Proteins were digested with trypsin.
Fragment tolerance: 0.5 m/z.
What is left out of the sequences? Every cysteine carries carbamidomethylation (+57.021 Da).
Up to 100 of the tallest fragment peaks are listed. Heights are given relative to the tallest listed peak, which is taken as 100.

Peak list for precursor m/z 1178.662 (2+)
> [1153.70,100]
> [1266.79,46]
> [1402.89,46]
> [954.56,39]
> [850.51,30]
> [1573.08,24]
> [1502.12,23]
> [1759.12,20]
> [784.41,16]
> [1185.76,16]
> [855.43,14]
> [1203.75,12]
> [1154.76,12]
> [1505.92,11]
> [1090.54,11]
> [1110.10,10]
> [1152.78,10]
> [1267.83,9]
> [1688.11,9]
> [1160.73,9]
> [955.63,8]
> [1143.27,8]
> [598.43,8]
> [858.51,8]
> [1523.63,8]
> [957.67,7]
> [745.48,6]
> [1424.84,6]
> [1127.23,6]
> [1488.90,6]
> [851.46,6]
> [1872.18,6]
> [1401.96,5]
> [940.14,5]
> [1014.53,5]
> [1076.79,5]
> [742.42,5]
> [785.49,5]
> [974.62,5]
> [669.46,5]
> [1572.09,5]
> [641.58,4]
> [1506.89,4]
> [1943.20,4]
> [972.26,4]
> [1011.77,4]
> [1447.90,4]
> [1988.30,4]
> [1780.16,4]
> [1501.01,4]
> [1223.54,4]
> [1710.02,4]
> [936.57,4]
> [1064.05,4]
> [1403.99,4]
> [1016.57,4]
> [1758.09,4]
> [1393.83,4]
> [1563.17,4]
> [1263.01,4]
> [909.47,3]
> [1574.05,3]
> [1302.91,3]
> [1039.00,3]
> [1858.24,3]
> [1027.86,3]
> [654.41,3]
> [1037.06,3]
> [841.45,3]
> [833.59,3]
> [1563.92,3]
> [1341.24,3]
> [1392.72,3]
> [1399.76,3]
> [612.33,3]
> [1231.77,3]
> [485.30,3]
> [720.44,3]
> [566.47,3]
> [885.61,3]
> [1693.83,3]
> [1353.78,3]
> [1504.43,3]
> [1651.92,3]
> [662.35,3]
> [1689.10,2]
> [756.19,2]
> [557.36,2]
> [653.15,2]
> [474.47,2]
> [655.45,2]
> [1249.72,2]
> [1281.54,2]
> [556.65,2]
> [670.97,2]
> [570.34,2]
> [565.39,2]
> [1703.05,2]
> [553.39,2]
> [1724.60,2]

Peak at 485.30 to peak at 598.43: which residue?
Here the gap is 113.13, a match for leucine or isoleucine (L/I) with its residue mass of 113.08.

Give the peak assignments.
745.48: y6
858.51: y7 +L
957.67: y8 +V
1153.70: y10 +PV
1266.79: y11 +L
1402.89: y12 +K(+8.01)
1502.12: y13 +V
1573.08: y14 +A
1688.11: y15 +D
1759.12: y16 +A
1943.20: y18 +AI
972.26: y18^2
1110.10: y20^2 +FE
485.30: b4
598.43: b5 +I
669.46: b6 +A
784.41: b7 +D
855.43: b8 +A
954.56: b9 +V
1090.54: b10 +K(+8.01)
1203.75: b11 +L
1399.76: b13 +PV
1988.30: b18
565.39: y5-NH3
841.45: y7-NH3
1249.72: y11-NH3
1185.76: b11-H2O
1758.09: b16-NH3
570.34: a5
785.49: b7+i
955.63: b9+i
1154.76: y10+i
1267.83: y11+i
1403.99: y12+i
1574.05: y14+i
1689.10: y15+i

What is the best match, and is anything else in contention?
1. HFEAIADAVK(+8.01)LPVVLYNVPSR(+10.01) [99%]

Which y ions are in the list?
y6, y7, y8, y10, y11, y12, y13, y14, y15, y16, y18 and y20.